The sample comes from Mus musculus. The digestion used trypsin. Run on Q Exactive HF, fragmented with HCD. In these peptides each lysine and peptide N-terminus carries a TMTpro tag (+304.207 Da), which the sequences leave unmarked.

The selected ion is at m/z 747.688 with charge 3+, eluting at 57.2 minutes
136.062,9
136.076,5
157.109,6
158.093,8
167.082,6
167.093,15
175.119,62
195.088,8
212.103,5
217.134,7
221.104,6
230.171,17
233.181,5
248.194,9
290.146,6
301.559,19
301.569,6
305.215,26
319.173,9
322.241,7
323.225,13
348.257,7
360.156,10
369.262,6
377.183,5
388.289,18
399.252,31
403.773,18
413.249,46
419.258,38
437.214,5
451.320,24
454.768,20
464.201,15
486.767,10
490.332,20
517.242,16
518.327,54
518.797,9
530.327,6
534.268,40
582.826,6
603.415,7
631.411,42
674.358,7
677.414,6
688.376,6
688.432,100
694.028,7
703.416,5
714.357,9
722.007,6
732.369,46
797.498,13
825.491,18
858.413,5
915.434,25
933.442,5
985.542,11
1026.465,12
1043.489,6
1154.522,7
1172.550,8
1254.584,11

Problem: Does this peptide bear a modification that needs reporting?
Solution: Yes. To be listed: oxidation on M6 and phosphorylation on S11.

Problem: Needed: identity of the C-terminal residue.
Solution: Arginine (R)

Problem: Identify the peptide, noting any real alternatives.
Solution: NVLGHM[Oxidation]QQGGS[Phospho]PTPFDR
Confidence in the match: 0.98
Lower-ranked matches: none in contention

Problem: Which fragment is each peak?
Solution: y1-18 at 157.109, y1-17 at 158.093, int. GH-28 at 167.093, y1 at 175.119, int. GH at 195.088, y2 at 290.146, tag ion at 305.215, int. PFD at 360.156, b5^2 at 413.249, b1 at 419.258, y3 at 437.214, b6^2 at 486.767, a2 at 490.332, y4-17 at 517.242, b2 at 518.327, y4 at 534.268, a3 at 603.415, b3 at 631.411, b4 at 688.432, y6-18 at 714.357, y6 at 732.369, a5 at 797.498, b5 at 825.491, y8-98 at 858.413, y9-98 at 915.434, y10-98 at 1043.489

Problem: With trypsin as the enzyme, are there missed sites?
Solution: No missed sites.

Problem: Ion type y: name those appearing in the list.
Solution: y1, y2, y3, y4 and y6.

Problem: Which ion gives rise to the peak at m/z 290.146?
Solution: m/z 290.146 is assigned as y2, that is, the last 2 residues (DR), charge 1+.